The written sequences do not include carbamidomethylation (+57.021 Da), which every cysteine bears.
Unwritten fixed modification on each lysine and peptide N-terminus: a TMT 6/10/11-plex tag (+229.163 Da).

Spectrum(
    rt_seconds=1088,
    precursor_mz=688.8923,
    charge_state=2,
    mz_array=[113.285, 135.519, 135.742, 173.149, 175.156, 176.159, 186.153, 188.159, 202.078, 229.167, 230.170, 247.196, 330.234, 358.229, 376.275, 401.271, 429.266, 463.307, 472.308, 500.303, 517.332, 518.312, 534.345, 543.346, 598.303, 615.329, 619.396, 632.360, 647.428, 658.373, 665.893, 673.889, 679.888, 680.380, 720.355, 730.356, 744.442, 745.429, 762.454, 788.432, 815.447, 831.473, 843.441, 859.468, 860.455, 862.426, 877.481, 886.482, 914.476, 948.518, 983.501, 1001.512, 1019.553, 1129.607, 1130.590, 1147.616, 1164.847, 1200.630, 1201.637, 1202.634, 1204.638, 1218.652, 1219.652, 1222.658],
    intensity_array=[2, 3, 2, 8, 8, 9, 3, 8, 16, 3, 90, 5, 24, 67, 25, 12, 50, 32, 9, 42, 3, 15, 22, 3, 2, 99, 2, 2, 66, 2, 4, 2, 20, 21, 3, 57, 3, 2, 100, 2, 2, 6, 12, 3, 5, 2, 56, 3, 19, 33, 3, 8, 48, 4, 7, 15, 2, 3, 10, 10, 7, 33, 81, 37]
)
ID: QAAN(deam)DLASK [confident]
Modified residues: deamidation on N4
Elemental formula: C53[13C]8H103N13[15N]2O20
Calculated mass: 1375.7713 Da
Intensity explained: 74%
Backbone bonds with an ion: 8 of 8
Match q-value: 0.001
Neutral mass: 1375.770 Da
Ion assignments: y5 (762.454); b4 (615.329); tag ion (230.170); b1 (358.229); y4 (647.428); b5 (730.356); y6 (877.481); b2 (429.266); y8 (1019.553); b3 (500.303); y7 (948.518); y2 (463.307); y1 (376.275); a1 (330.234); y3 (534.345); p-NH3 2+ (680.380); p-H2O 2+ (679.888); b7 (914.476); a2 (401.271); b6 (843.441); a3 (472.308); b8 (1001.512); y6-NH3 (860.455); a7 (886.482); y5-H2O (744.442); y6-H2O (859.468); b8-H2O (983.501); y5-NH3 (745.429); a6 (815.447); b4-NH3 (598.303)

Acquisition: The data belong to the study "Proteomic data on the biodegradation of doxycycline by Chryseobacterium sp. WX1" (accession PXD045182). This sample is of Chryseobacterium sp. P567 origin. Sample details: strain: WX1; material: cells; time: 24 h; medium: doxycycline degradation medium. For digestion, trypsin was used. The instrument was Orbitrap Exploris 480, and the fragmentation method was HCD.